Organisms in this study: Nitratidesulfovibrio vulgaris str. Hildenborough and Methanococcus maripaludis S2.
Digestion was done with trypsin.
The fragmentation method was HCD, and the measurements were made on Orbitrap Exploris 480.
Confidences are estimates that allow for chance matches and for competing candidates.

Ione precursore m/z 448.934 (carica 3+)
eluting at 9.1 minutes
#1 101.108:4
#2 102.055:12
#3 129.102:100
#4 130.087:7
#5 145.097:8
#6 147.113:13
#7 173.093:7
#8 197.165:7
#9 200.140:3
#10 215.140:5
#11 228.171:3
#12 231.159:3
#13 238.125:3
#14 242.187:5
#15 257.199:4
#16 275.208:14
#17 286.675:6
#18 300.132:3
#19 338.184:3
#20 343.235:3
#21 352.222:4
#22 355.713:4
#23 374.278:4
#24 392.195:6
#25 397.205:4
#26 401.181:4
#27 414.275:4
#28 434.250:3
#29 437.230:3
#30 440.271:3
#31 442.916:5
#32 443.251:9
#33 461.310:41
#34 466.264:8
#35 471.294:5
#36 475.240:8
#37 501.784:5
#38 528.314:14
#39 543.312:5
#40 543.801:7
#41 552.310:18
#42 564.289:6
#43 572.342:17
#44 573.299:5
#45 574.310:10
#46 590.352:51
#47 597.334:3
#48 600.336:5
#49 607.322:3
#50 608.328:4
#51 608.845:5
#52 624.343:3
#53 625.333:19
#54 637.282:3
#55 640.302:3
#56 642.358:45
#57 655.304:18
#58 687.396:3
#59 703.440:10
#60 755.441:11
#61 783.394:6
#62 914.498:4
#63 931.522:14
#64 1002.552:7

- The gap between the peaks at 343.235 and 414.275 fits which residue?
  For a gap of 71.040, the match is alanine (A), with residue mass 71.037.

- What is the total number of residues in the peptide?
  Peptide length = 13 residues.

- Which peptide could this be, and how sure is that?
  KITAGGNIESVKK (confidence 99%)

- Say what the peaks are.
  147.11 (y1), 275.21 (y2), 374.28 (y3), 461.31 (y4), 231.16 (y4^2+), 590.35 (y5), 703.44 (y6), 352.22 (y6^2+), 931.52 (y9), 466.26 (y9^2+), 1002.55 (y10), 501.78 (y10^2+), 552.31 (y11^2+), 608.85 (y12^2+), 242.19 (b2), 343.24 (b3), 414.28 (b4), 471.29 (b5), 528.31 (b6), 642.36 (b7), 755.44 (b8), 129.10 (y1-H2O), 130.09 (y1-NH3), 257.20 (y2-H2O), 572.34 (y5-H2O), 286.68 (y5-H2O^2+), 914.50 (y9-NH3), 600.34 (y12-NH3^2+), 624.34 (b7-H2O), 625.33 (b7-NH3), 101.11 (a1), 145.10 (int. TA-CO), 173.09 (int. TA), 215.14 (int. IT), 228.17 (int. VK), 300.13 (int. AGGN), 102.06 (imm E)

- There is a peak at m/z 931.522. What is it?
  You are looking at y9 at m/z 931.522, which corresponds to the last 9 residues (GGNIESVKK), charge 1+.